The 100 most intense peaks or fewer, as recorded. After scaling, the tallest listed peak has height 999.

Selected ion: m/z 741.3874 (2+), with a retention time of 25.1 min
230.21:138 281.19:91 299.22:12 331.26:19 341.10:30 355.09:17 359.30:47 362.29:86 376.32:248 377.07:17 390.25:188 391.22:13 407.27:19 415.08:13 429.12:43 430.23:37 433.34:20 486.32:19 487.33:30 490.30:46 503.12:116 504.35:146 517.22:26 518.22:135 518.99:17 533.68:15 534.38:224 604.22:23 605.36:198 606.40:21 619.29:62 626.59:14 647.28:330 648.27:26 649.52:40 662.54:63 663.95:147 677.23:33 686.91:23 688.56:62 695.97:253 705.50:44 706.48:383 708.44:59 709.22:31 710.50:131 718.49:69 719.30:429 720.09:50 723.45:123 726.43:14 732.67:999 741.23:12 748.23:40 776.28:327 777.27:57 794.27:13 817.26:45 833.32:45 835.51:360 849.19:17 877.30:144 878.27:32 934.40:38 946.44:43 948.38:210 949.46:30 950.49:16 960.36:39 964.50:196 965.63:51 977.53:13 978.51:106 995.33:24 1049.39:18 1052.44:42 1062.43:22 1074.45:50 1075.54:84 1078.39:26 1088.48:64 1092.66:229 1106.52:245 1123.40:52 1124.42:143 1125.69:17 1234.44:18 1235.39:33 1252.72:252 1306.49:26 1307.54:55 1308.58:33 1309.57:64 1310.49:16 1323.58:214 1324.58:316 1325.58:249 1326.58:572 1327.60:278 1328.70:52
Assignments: [(376.32, "y(1) +K[TMT6plex]"), (504.35, "y(2) +Q"), (605.36, "y(3) +T"), (706.48, "y(4) +T"), (835.51, "y(5) +E"), (964.50, "y(6) +E"), (1092.66, "y(7) +Q"), (390.25, "b(1) +[TMT6plex]-C[Carbamidomethyl]"), (518.22, "b(2) +Q"), (647.28, "b(3) +E"), (776.28, "b(4) +E"), (877.30, "b(5) +T"), (978.51, "b(6) +T"), (1106.52, "b(7) +Q"), (359.30, "y(1)-NH3"), (487.33, "y(2)-NH3"), (946.44, "y(6)-H2O"), (1075.54, "y(7)-NH3"), (960.36, "b(6)-H2O"), (1088.48, "b(7)-H2O"), (362.29, "a(1)"), (490.30, "a(2)"), (619.29, "a(3)"), (732.67, "precursor-H2O²⁺"), (391.22, "b(1) iso1"), (606.40, "y(3) iso1"), (648.27, "b(3) iso1"), (777.27, "b(4) iso1"), (878.27, "b(5) iso1"), (965.63, "y(6) iso1")]
Top candidate: [TMT6plex]-C[Carbamidomethyl]QEETTQK[TMT6plex], 99%
Mods: a TMT 6/10/11-plex tag on the N-terminus, carbamidomethylation on C1 and a TMT 6/10/11-plex tag on K8; Formula: C55[13C]8H106N14[15N]2O22S; Calculated mass: 1480.7597 Da; Precursor error: +0.3 ppm; Share of listed intensity explained: 47%; Bonds covered: 7 of 7; Protein's organism: Mus musculus; Residues whose order the peaks leave open: none

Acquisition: organism=Mus musculus. The enzyme used for digestion was trypsin. The data were collected using CID fragmentation. Fragment masses are of low resolution, good to about 0.5 m/z.